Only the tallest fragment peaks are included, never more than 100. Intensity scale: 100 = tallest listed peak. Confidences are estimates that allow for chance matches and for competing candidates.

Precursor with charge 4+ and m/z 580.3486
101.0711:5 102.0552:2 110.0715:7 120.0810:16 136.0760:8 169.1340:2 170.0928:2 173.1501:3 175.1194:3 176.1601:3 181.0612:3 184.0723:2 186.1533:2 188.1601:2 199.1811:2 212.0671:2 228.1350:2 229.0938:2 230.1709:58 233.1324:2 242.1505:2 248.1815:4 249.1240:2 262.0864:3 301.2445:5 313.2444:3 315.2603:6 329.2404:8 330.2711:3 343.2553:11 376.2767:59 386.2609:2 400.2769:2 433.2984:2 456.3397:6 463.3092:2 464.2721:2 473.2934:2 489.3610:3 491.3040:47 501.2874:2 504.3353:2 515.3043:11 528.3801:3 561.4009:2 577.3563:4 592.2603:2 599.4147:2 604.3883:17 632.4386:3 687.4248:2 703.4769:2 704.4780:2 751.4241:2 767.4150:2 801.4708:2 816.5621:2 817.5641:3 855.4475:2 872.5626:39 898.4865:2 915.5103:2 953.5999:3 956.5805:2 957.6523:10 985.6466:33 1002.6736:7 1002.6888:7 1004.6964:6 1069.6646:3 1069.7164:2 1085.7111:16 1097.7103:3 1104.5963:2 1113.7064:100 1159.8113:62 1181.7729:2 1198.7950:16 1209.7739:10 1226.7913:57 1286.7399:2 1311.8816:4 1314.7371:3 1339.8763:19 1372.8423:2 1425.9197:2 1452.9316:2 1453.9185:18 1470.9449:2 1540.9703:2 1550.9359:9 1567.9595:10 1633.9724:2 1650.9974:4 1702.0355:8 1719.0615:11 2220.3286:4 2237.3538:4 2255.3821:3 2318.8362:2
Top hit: (+229.16)-VADK(+229.16)IQLINNM(+15.99)LDK(+229.16) [99%]
Modifications: a TMT 6/10/11-plex tag on the N-terminus, a TMT 6/10/11-plex tag on K4, oxidation on M11 and a TMT 6/10/11-plex tag on K14 | Formula: C94[13C]12H183N22[15N]3O29S | Theoretical neutral mass: 2317.3648 Da | Precursor error: +0.2 ppm | Bond coverage: 13 of 13 | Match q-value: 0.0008 | Source protein: Phosphoglycerate kinase 1 (PGK1, P00558) | Residues: 217-230 | Order taken from the database: none
Assigned peaks:
  101.0711 imm. Q
  228.1350 internal IN
  229.0938 internal NN
  230.1709 cleaved tag
  242.1505 internal IQ
  262.0864 internal NM(+15.99)
  301.2445 a1
  329.2404 b1
  376.2767 y1
  400.2769 b2
  473.2934 y2-18
  491.3040 y2
  515.3043 b3
  604.3883 y3
  687.4248 y4-64
  751.4241 y4
  801.4708 y5-64
  872.5626 b4
  915.5103 y6-64
  957.6523 a5
  985.6466 b5
  1085.7111 a6
  1113.7064 b6
  1198.7950 a7
  1209.7739 b7-17
  1226.7913 b7
  1311.8816 a8
  1339.8763 b8
  1425.9197 a9
  1453.9185 b9
  1550.9359 b10-17
  1567.9595 b10
  1650.9974 b11-64

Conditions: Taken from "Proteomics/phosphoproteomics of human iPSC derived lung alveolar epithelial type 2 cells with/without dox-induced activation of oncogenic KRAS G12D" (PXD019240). The biological material was derived from Homo sapiens. Human iPSC-derived alveolar epithelial type 2 cells (iAEC2s) engineered with a doxycycline-inducible oncogenic KRAS G12D cassette were used to model the earliest events of lung adenocarcinoma initiation. Dox-exposed and vehicle-exposed cells were compared by TMT-labelled deep proteomics and phosphoproteomics; all eight samples were pooled in one TMT set, so every run holds both conditions. Sample conditions: strain: iPSC line with NKX2-1 GFP and SFTPC tdTomato reporters; material: iPSC-derived alveolar epithelial type 2 cells; genotype: doxycycline-inducible KRAS G12D in AAVS1; extract: whole proteome; tmt mix: doxycycline vs vehicle. The proteins had been digested by trypsin. Which instrument? Q Exactive HF-X. The peak lists were processed by MaxQuant, which moves fragments of known charge to their 1+ m/z.